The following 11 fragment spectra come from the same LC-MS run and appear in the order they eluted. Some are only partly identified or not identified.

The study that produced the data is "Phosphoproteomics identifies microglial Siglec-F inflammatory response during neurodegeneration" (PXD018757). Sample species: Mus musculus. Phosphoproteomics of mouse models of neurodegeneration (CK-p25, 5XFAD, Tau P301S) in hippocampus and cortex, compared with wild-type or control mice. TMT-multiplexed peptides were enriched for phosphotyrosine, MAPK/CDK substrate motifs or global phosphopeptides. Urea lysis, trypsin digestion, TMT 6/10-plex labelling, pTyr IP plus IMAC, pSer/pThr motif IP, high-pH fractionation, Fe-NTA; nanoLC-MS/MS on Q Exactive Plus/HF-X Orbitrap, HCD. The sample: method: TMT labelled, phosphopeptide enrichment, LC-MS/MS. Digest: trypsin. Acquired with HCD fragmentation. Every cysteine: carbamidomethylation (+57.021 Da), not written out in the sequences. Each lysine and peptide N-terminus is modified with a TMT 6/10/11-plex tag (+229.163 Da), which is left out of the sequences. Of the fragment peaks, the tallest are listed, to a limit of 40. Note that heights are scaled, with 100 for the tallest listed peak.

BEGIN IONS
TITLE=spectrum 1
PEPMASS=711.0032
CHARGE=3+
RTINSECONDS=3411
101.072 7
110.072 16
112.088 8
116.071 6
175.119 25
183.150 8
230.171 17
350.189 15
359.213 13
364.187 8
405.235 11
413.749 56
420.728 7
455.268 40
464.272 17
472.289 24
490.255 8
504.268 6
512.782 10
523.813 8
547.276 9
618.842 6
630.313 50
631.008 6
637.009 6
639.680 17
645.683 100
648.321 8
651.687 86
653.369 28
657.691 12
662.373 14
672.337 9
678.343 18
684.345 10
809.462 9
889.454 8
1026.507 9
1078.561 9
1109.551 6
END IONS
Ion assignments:
413.749  y7++
630.313  b4-H3PO4+
653.369  y12-H3PO4++
175.119  y1+
472.289  y4+
678.343  precursor-H3PO4+++
230.171  tag ion
359.213  b1+
405.235  y7-NH3++
512.782  y9-H3PO4++
809.462  y7-NH3+
1026.507  b8-H3PO4+
547.276  b3+
490.255  b2+
112.088  Imm-R-NH3
Best match: EMGT[Phospho]PLADT[Phospho]PTRPVTR 99%
Formula: C81[13C]4H146N23[15N]O33P2S | From protein: Dihydropyrimidinase-related protein 5 (Dpysl5, Q9EQF6) | Protein positions: 506-521 | Measured neutral mass: 2129.988 Da

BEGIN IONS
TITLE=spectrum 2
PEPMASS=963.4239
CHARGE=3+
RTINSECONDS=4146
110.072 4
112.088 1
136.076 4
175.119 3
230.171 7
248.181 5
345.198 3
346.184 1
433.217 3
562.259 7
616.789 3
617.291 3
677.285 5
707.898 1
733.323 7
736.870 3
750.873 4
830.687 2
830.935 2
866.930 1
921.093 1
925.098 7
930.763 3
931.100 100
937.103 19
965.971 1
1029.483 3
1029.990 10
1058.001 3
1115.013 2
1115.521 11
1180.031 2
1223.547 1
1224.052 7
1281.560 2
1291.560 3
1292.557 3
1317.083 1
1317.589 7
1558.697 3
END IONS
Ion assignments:
1115.521  y23-H3PO4++
230.171  tag ion
562.259  y6+
733.323  b5+
677.285  y7+
136.076  Imm-Y
345.198  b1+
617.291  b10++ M+1
175.119  y1+
930.763  precursor-H3PO4+++
616.789  b10++
433.217  y5+
1292.557  y13-H3PO4+ M+1
1291.560  y13-H3PO4+
1029.483  y21-H3PO4++
1115.013  b20-H3PO4++
1180.031  y24-H3PO4++
1223.547  y25-H3PO4++
112.088  Imm-R-NH3
346.184  y4+
Best match: DSEGDSQGARPGLPYGLS[Phospho]DDESGGGR 85%
Formula: C111[13C]4H180N34[15N]O50P | From protein: Zinc finger protein 513 (Znf513, Q6PD29) | Protein positions: 68-93 | Measured neutral mass: 2887.250 Da

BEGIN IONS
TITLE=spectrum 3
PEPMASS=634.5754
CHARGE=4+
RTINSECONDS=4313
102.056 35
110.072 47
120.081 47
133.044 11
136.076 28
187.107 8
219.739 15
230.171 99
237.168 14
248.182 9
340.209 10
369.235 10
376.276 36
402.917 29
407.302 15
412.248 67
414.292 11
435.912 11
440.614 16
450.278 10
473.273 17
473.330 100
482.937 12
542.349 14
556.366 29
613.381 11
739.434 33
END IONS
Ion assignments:
473.330  y2+
230.171  tag ion
120.081  Imm-F
110.072  Imm-H
376.276  y1+
102.056  Imm-E
556.366  y3-H3PO4+
237.168  y2++
542.349  b3+
414.292  b2+
133.044  Imm-C(cam)
340.209  b4++
Best match: LAQHKS[Phospho]EIECFT[Phospho]PK 90%
Formula: C98[13C]12H180N23[15N]3O35P2S | From protein: Metabotropic glutamate receptor 5 (Grm5, Q3UVX5) | Protein positions: 882-895 | Measured neutral mass: 2534.272 Da

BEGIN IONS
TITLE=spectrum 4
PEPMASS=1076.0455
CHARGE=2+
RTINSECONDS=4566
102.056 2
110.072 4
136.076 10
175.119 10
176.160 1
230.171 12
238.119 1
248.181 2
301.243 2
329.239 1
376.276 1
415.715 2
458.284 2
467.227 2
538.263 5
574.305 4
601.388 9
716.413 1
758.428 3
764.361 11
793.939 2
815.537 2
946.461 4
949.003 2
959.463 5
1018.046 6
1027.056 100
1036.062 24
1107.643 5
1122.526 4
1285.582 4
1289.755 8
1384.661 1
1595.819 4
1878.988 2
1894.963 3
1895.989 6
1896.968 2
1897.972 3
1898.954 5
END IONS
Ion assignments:
1027.056  precursor-H3PO4++
230.171  tag ion
764.361  y6+
175.119  y1+
136.076  Imm-Y
1289.755  b7-H3PO4+
538.263  y4+
1107.643  b5+
946.461  y8-H3PO4+
1595.819  b9-H2O+
758.428  b9-H3PO4++
815.537  b3+
102.056  Imm-E
1878.988  b12-H3PO4+
458.284  b2+
793.939  b10-H3PO4++
467.227  y3+
301.243  a1+
329.239  b1+
Best match: VEKYEIS[Phospho]PEAYER 99%
Formula: C88[13C]8H150N19[15N]2O32P | From protein: Tubulin-folding cofactor B (Tbcb, Q9D1E6) | Protein positions: 104-116 | Measured neutral mass: 2150.076 Da

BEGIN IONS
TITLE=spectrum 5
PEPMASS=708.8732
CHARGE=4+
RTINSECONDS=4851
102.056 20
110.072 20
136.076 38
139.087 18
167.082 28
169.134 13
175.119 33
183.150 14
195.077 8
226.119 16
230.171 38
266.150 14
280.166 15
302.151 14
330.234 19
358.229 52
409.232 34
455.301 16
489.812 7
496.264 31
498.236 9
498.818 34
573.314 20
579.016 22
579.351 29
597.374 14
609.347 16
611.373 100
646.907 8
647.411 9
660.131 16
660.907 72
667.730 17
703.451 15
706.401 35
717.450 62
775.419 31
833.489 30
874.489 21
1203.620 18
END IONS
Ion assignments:
611.373  b7++
660.907  b8++
717.450  b9++
358.229  b1+
136.076  Imm-Y
230.171  tag ion
706.401  y6+
409.232  y3+
498.818  b5++
175.119  y1+
496.264  y4+
775.419  y7-H3PO4+
833.489  b11-H3PO4++
874.489  y8-H3PO4+
110.072  Imm-H
330.234  a1+
1203.620  b17-H2O++
226.119  int. PQ
609.347  y5+
455.301  b4++
489.812  b5-H2O++
Best match: QPPKSPQVLYS[Phospho]PVS[Phospho]PLSPHR 85%; alternatively QPPKSPQVLY[Phospho]SPVS[Phospho]PLSPHR 15%
The fragments leave the site open.
Formula: C117[13C]8H202N30[15N]2O38P2 | From protein: Protein bassoon (Bsn, O88737) | Protein positions: 2795-2814 | Measured neutral mass: 2831.464 Da

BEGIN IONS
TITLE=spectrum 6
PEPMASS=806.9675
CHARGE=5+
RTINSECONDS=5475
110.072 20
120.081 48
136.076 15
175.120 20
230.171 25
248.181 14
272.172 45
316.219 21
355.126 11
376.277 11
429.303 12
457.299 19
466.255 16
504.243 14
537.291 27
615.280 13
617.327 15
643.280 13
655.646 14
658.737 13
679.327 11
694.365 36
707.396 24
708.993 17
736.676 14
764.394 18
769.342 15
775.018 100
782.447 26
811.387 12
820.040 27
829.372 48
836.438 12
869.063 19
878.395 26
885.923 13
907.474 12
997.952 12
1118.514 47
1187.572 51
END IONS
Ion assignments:
775.018  b21+++
1187.572  y10-H3PO4+
829.372  b22+++
120.081  Imm-F
878.395  b23+++
230.171  tag ion
110.072  Imm-H
175.120  y1+
764.394  y6+
617.327  y5+
136.076  Imm-Y
736.676  b20+++
504.243  y4+
655.646  b17+++
885.923  b15++
643.280  y10++
811.387  b7+
679.327  b18+++
Best match: SHGGAGDNGGGDDSKHGAGDDYFIPS[Phospho]QEFLEAER 90%
Formula: C162[13C]8H251N46[15N]2O64P | From protein: SPARC-like protein 1 (Sparcl1, P70663) | Protein positions: 328-361 | Measured neutral mass: 4029.801 Da

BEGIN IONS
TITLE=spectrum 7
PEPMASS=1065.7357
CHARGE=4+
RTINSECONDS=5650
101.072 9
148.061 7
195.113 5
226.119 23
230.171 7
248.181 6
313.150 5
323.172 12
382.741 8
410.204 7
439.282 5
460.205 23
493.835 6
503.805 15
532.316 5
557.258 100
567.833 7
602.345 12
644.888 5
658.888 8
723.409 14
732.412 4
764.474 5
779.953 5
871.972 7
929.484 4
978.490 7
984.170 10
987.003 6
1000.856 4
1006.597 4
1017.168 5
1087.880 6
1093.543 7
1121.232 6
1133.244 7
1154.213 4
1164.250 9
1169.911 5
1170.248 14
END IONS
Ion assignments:
557.258  y5+
460.205  y4+
226.119  int. QP
503.805  b6++
723.409  b11-H3PO4++
602.345  b9-H3PO4++
323.172  int. QPP
101.072  Imm-Q
658.888  b10-H3PO4++
382.741  b4++
410.204  int. PPQS
148.061  y1+
567.833  b8++
230.171  tag ion
532.316  b7++
764.474  b4+
439.282  b5++
195.113  int. PP
313.150  int. PQS
779.953  b12-H3PO4++
1006.597  b6+
Best match: RQLHIEGAS[Phospho]LELS[Phospho]DDDTESKTSDVNDTQPPQSE 20%; alternatively RQLHIEGAS[Phospho]LELSDDDTESKTS[Phospho]DVNDTQPPQSE 20%; alternatively RQLHIEGAS[Phospho]LELSDDDTES[Phospho]KTSDVNDTQPPQSE 15%; alternatively RQLHIEGAS[Phospho]LELSDDDT[Phospho]ESKTSDVNDTQPPQSE 10%
The fragments leave the site open.
Measured neutral mass: 4258.914 Da

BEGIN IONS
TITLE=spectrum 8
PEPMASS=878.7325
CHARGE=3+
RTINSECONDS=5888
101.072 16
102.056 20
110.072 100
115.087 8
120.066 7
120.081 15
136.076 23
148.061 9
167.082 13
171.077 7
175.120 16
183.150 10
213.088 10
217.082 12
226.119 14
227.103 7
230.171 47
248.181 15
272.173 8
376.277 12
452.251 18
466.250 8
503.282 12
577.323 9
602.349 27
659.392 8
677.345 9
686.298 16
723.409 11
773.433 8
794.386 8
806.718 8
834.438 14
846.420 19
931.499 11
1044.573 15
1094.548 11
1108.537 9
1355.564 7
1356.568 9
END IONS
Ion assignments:
110.072  Imm-H
230.171  tag ion
602.349  b3+
136.076  Imm-Y
102.056  y1-H2O+
1044.573  b7-H3PO4+
834.438  b5-H3PO4+
503.282  b2+
217.082  y2-H2O+
931.499  b6-H3PO4+
1356.568  y13+ M+1
120.066  y1+
1355.564  y13+
Best match: SWVYS[Phospho]PLHYSARPASDGESDT 90%
Formula: C110[13C]4H166N28[15N]O41P | From protein: Phosphatidylinositol 4-phosphate 5-kinase type-1 gamma (Pip5k1c, O70161) | Protein positions: 641-661 | Measured neutral mass: 2633.176 Da

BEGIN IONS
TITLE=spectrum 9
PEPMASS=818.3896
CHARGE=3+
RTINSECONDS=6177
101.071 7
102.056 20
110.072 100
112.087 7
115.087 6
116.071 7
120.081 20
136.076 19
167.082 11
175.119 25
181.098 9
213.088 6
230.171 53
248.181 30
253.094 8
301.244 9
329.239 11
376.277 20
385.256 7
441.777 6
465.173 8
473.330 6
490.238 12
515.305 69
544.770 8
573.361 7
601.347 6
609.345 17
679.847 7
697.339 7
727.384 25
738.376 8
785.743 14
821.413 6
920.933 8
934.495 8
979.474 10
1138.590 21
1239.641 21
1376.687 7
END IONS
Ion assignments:
110.072  Imm-H
515.305  b3+
230.171  tag ion
175.119  y1+
727.384  b5+
1239.641  y11-H3PO4+
1138.590  y10-H3PO4+
102.056  Imm-E
120.081  Imm-F
136.076  Imm-Y
490.238  b7++
329.239  b1+
979.474  b7+
301.244  a1+
738.376  y6+
934.495  y8-H3PO4+
253.094  int. DH
465.173  int. DPDH
920.933  y16-H3PO4++
112.087  Imm-R-NH3
1376.687  y12-H3PO4+
821.413  y7-H3PO4+
213.088  int. DP
Best match: VADPDHDHTGFLT[Phospho]EYVATR 98%
Formula: C102[13C]4H159N27[15N]O37P | Measured neutral mass: 2452.147 Da

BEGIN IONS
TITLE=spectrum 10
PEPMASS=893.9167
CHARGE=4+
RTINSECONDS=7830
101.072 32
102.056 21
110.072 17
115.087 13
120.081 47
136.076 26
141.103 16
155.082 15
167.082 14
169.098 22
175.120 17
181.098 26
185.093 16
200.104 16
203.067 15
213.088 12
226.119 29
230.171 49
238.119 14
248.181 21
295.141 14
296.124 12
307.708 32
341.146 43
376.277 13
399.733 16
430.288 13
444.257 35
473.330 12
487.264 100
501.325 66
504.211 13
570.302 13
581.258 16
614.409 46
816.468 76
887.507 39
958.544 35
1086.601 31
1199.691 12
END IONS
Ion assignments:
487.264  y5+
816.468  b6+
501.325  b3+
230.171  tag ion
120.081  Imm-F
614.409  b4+
341.146  int. PQD
887.507  b7+
958.544  b8+
101.072  Imm-Q
1086.601  b9+
226.119  int. PQ
136.076  Imm-Y
175.120  y1+
200.104  int. AQ
155.082  int. PG
203.067  int. SD
430.288  b2+
570.302  y6-H3PO4+
504.211  int. PQDY
473.330  a3+
1199.691  b10+
Best match: TVAISDAAQLPQDYCTT[Phospho]PGGTLFSTT[Phospho]PGGTR 35%; alternatively TVAISDAAQLPQDYCTTPGGTLFS[Phospho]TT[Phospho]PGGTR 20%; alternatively TVAISDAAQLPQDYCTTPGGT[Phospho]LFSTT[Phospho]PGGTR 10%; alternatively TVAISDAAQLPQDYCT[Phospho]TPGGTLFSTT[Phospho]PGGTR 10%
The fragments leave the site open.
Measured neutral mass: 3571.638 Da

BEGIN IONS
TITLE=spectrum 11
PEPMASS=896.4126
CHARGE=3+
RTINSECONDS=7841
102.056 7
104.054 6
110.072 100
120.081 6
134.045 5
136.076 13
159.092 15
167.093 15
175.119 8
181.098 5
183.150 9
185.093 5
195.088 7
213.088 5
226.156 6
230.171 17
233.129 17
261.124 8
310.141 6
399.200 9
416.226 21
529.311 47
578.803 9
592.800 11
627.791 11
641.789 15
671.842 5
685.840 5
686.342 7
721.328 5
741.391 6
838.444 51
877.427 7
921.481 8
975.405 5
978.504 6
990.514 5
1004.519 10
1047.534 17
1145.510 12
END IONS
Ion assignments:
110.072  Imm-H
838.444  y8+
529.311  y5+
416.226  y4+
230.171  tag ion
1047.534  b9-H3PO4+
641.789  b10++
167.093  int. GH-CO
159.092  Imm-W
1145.510  b9+
592.800  b10-H3PO4++
399.200  y4-NH3+
175.119  y1+
921.481  y9-H3PO4+
877.427  b7-H3PO4+
102.056  Imm-E
686.342  b11-H3PO4++ M+1
195.088  int. GH
120.081  Imm-F
741.391  y7+
310.141  int. PPD
990.514  b8-H3PO4+
975.405  b7+
185.093  int. PD-CO
213.088  int. PD
685.840  b11-H3PO4++
Best match: S[Phospho]FGSGTELGHWVTT[Phospho]PPDIPGSR 75%; alternatively SFGS[Phospho]GTELGHWVTT[Phospho]PPDIPGSR 10%; alternatively SFGSGT[Phospho]ELGHWVTT[Phospho]PPDIPGSR 5%
The fragments leave the site open.
From protein: Mitochondrial outer membrane protein SLC25A46 (Slc25a46, Q9CQS4) | Protein positions: 32-53 | Measured neutral mass: 2686.216 Da